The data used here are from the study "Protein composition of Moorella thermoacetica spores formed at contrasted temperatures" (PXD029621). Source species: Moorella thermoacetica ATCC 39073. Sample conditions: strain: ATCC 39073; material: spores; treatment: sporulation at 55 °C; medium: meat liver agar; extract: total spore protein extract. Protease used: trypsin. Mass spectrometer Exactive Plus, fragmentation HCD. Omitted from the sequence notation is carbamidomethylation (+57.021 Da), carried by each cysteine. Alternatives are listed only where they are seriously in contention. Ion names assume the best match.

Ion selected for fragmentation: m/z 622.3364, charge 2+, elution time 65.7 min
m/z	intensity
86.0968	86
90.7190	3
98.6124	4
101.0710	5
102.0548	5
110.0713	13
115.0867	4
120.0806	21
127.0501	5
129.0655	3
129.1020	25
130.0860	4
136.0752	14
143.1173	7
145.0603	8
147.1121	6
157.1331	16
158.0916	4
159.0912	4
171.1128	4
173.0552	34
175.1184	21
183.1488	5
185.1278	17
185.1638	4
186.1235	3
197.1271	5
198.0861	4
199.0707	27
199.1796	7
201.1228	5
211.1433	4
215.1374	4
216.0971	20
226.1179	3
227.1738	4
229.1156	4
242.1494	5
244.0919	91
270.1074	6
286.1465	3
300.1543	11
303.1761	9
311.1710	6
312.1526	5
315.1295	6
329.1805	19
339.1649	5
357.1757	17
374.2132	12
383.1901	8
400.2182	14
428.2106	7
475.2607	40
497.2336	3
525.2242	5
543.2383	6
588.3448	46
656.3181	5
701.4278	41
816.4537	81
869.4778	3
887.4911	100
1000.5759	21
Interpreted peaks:
175.1184 y1
303.1761 y3
374.2132 y4
475.2607 y5
588.3448 y6
701.4278 y7
816.4537 y8
887.4911 y9
1000.5759 y10
173.0552 b2
244.0919 b3
357.1757 b4
428.2106 b5
543.2383 b6
656.3181 b7
158.0916 y1-NH3
286.1465 y3-NH3
400.2182 y8-NH3 2+
869.4778 y9-H2O
339.1649 b4-H2O
525.2242 b6-H2O
145.0603 a2
216.0971 a3
329.1805 a4
101.0710 internal GA-CO
129.0655 internal GA
157.1331 internal AL-CO
185.1278 internal AL
197.1271 internal IT-H2O
199.1796 internal LI-CO
201.1228 internal DL-CO
215.1374 internal IT
227.1738 internal LI
229.1156 internal DL
242.1494 internal GAL
300.1543 internal LAD
86.0968 Imm-L/I
Peptide: N[+0.9840]GALADLITAGAR
Probability correct: 0.99
Chemical formula: C52H90N16O19
Precursor error: +1.2 ppm
Bonds covered: 10 of 12